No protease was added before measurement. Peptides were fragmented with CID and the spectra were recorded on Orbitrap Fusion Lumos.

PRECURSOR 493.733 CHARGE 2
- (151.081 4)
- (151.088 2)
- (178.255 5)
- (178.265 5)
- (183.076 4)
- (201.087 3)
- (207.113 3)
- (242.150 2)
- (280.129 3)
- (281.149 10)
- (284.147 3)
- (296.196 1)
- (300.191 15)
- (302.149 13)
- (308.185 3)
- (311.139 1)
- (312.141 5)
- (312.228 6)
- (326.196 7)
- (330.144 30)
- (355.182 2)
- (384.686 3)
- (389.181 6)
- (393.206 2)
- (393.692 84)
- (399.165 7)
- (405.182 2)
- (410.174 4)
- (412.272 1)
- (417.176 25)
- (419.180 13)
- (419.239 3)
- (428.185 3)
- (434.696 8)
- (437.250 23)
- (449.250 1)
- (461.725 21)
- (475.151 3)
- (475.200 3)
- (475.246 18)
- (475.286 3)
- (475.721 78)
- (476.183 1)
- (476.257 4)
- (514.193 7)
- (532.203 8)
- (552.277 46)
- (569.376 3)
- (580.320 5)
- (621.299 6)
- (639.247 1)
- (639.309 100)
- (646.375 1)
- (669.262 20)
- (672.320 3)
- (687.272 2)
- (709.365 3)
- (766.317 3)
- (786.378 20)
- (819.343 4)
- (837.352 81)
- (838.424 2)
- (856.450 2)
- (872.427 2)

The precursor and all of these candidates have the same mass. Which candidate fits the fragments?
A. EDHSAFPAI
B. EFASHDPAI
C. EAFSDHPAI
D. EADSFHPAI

Choice C, EAFSDHPAI.

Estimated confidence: firm
Annotated peaks:
183.08,b2-H2O
201.09,b2
300.19,y3
330.14,b3-H2O
384.69,y7-H2O 2+
393.69,y7 2+
417.18,b4-H2O
419.18,b8-H2O 2+
419.24,y4-H2O
428.19,b8 2+
437.25,y4
532.20,b5-H2O
552.28,y5
621.30,y6-H2O
639.31,y6
669.26,b6-H2O
687.27,b6
766.32,b7-H2O
786.38,y7
837.35,b8-H2O